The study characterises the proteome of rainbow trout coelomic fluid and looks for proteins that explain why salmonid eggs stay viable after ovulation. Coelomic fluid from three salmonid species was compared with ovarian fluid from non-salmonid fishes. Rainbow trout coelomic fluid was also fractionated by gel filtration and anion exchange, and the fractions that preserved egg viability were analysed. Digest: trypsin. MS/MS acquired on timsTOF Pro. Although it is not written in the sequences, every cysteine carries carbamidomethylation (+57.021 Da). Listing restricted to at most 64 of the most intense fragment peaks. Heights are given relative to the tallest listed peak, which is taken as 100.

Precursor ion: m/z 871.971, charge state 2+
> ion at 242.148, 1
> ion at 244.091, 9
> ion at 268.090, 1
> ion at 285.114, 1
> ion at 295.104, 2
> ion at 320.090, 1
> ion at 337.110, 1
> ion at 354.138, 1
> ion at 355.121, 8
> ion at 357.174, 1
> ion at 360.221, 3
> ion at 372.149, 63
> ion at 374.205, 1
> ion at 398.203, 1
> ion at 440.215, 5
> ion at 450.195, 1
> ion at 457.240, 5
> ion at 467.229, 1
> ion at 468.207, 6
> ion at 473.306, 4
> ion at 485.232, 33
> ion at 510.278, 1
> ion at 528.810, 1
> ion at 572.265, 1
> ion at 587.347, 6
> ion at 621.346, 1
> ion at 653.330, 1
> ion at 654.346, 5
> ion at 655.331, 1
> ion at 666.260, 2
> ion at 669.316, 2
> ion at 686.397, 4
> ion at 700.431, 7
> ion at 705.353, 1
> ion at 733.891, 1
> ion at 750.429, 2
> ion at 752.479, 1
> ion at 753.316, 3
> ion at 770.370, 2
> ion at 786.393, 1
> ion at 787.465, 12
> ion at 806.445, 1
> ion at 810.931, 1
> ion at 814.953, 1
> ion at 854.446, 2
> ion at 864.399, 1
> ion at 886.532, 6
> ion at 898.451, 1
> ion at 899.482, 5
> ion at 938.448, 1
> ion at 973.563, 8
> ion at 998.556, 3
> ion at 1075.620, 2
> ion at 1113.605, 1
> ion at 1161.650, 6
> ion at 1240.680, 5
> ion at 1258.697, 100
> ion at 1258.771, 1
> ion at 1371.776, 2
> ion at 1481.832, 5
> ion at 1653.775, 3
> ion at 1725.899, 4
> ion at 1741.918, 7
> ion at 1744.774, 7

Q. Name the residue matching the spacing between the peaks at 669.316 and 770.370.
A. A difference of 101.054 is observed; it matches threonine (T), residue mass 101.048.

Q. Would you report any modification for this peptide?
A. None to report.

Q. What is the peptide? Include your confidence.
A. DQQLPSTSVSLNLVNK - 0.99

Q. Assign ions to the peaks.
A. 360.22 is y3; 473.31 is y4; 587.35 is y5; 700.43 is y6; 787.47 is y7; 886.53 is y8; 973.56 is y9; 1161.65 is y11; 1258.70 is y12; 1371.78 is y13; 686.40 is y13++; 750.43 is y14++; 244.09 is b2; 372.15 is b3; 485.23 is b4; 669.32 is b6; 770.37 is b7; 528.81 is y10-H2O++; 1240.68 is y12-H2O; 621.35 is y12-NH3++; 1481.83 is y14-H2O; 354.14 is b3-H2O; 355.12 is b3-NH3; 467.23 is b4-H2O; 468.21 is b4-NH3; 938.45 is b9-H2O; 457.24 is a4; 242.15 is internal-QL

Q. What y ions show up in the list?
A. y3, y4, y5, y6, y7, y8, y9, y11, y12, y13 and y14.

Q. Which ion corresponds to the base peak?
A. mz=1258.697; ion=y12; description=the last 12 residues (PSTSVSLNLVNK), charge 1+

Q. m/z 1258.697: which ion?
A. You are looking at y12 at m/z 1258.697, which corresponds to the last 12 residues (PSTSVSLNLVNK), charge 1+.

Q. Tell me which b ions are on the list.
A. b2, b3, b4, b6 and b7.